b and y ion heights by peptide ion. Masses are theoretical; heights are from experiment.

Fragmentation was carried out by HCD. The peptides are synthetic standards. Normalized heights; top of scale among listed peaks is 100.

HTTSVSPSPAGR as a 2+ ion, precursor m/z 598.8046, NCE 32
175.1190|3 <y1>
232.1404|1 <y2>
239.1139|76 <b2>
336.1772|1 <y7++>
340.1616|3 <b3>
400.2303|4 <y4>
427.1936|5 <b4>
487.2623|2 <y5>
526.2620|5 <b5>
584.3151|31 <y6>
613.2940|5 <b6>
671.3471|45 <y7>
770.4155|13 <y8>
797.3788|1 <b8>
857.4476|30 <y9>
958.4952|100 <y10>
1059.5430|49 <y11>

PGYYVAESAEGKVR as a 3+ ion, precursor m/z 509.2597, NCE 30
155.0815|49 <b2>
175.1190|19 <y1>
230.1555|7 <y4++>
274.1874|13 <y2>
294.6768|3 <y5++>
318.1448|43 <b3>
330.1954|20 <y6++>
373.7114|47 <y7++>
402.2823|7 <y3>
438.2327|14 <y8++>
459.3038|83 <y4>
473.7513|43 <y9++>
481.2082|51 <b4>
523.2855|37 <y10++>
580.2766|55 <b5>
588.3464|80 <y5>
604.8171|28 <y11++>
651.3137|33 <b6>
659.3835|53 <y6>
686.3488|26 <y12++>
714.8595|51 <y13++>
746.4155|100 <y7>
780.3563|19 <b7>
867.3883|9 <b8>
875.4581|55 <y8>
946.4952|79 <y9>
1045.5636|21 <y10>
1208.6270|3 <y11>

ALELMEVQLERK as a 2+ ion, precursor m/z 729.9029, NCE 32
147.1128|32 <y1>
185.1284|83 <b2>
303.2139|19 <y2>
314.1711|100 <b3>
427.2551|21 <b4>
432.2565|15 <y3>
516.7789|21 <y8++>
545.3406|22 <y4>
558.2956|9 <b5>
573.3210|25 <y9++>
637.8423|40 <y10++>
673.3992|45 <y5>
687.3382|8 <b6>
694.3843|18 <y11++>
772.4676|54 <y6>
901.5101|88 <y7>
1032.5507|98 <y8>
1145.6348|46 <y9>
1274.6772|32 <y10>

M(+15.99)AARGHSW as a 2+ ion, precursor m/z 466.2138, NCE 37
205.0972|100 <y1>
219.0798|11 <b2>
290.1169|21 <b3>
292.1292|89 <y2>
320.6528|36 <b6++>
364.1689|18 <b7++>
392.6961|9 <y7++>
446.2180|13 <b4>
503.2395|20 <b5>
640.2984|50 <b6>
642.3107|14 <y5>
713.3478|56 <y6>
727.3304|17 <b7>
784.3849|36 <y7>

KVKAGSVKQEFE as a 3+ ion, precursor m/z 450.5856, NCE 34
148.0604|100 <y1>
228.1707|15 <b2>
295.1288|27 <y2>
335.7159|3 <b7++>
356.2656|4 <b3>
399.7634|6 <b8++>
427.3027|2 <b4>
463.7927|11 <b9++>
484.3242|2 <b5>
528.3140|20 <b10++>
552.2300|1 <y4>
561.7931|3 <y10++>
571.3562|8 <b6>
601.8482|8 <b11++>
611.3273|4 <y11++>
670.4246|14 <b7>
680.3250|10 <y5>
779.3934|1 <y6>
798.5196|5 <b8>
994.4840|1 <y9>

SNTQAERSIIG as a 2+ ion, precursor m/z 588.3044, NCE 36
189.1234|46 <y2>
202.0822|62 <b2>
303.1299|22 <b3>
394.1883|3 <b7++>
545.3406|19 <y5>
674.3832|25 <y6>
745.4203|100 <y7>
787.3693|19 <b7>
873.4789|48 <y8>
874.4013|60 <b8>
974.5266|53 <y9>
987.4854|50 <b9>

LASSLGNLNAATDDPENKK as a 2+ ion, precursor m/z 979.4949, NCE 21
389.2507|9 <y3>
615.3461|100 <y5>
730.3730|38 <y6>
743.8602|13 <y14++>
756.4250|14 <b8>
843.9183|11 <y16++>
887.4343|19 <y17++>
946.4476|22 <y8>
1012.5422|10 <b11>
1017.4847|16 <y9>
1088.5219|12 <y10>
1202.5648|29 <y11>
1228.6168|20 <b13>
1315.6488|13 <y12>
1343.6438|57 <b14>
1486.7133|16 <y14>
1569.7391|13 <b16>

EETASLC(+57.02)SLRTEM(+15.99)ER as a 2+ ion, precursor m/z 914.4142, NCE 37
175.1190|100 <y1>
259.0925|43 <b2>
304.1616|21 <y2>
360.1401|35 <b3>
431.1772|9 <b4>
451.1969|10 <y3>
580.2396|6 <y4>
599.2712|6 <y9++>
785.3716|9 <y13++>
1147.5413|10 <b10>
1377.6315|9 <b12>

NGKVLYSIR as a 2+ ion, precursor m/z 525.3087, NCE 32
172.0717|4 <b2>
175.1190|11 <y1>
288.2030|2 <y2>
300.1666|11 <b3>
375.2350|11 <y3>
399.2350|20 <b4>
439.7766|11 <y7++>
468.2873|10 <y8++>
512.3191|5 <b5>
538.2984|36 <y4>
651.3824|90 <y5>
675.3824|1 <b6>
750.4509|100 <y6>
762.4145|1 <b7>
875.4985|1 <b8>
878.5458|6 <y7>
935.5673|3 <y8>